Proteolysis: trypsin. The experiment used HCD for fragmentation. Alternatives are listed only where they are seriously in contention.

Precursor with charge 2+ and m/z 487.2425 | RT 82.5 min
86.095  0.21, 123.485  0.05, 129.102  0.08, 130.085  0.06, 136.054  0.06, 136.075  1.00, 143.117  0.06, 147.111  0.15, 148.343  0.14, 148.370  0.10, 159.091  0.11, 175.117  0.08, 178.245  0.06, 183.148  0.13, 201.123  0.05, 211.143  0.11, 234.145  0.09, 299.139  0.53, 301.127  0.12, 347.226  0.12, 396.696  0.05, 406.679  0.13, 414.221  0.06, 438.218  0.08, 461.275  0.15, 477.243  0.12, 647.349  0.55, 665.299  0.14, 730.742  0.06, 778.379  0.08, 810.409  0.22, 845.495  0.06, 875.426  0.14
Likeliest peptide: YYWNLSK [0.99]
PTMs: none
Formula: C48H64N10O12
Theoretical neutral mass: 972.4705 Da
Explained intensity: 67%
Backbone bonds with an ion: 6 of 6
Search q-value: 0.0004
Precursor neutral mass: 972.470 Da
Residues whose order the peaks leave open: none
Assigned peaks:
86.095 imm. L/I
129.102 y(1)-H2O
130.085 y(1)-NH3
136.075 imm. Y
147.111 y(1)
159.091 imm. W
201.123 internal-LS
234.145 y(2)
299.139 a(2)
301.127 internal-WN
347.226 y(3)
461.275 y(4)
647.349 y(5)
810.409 y(6)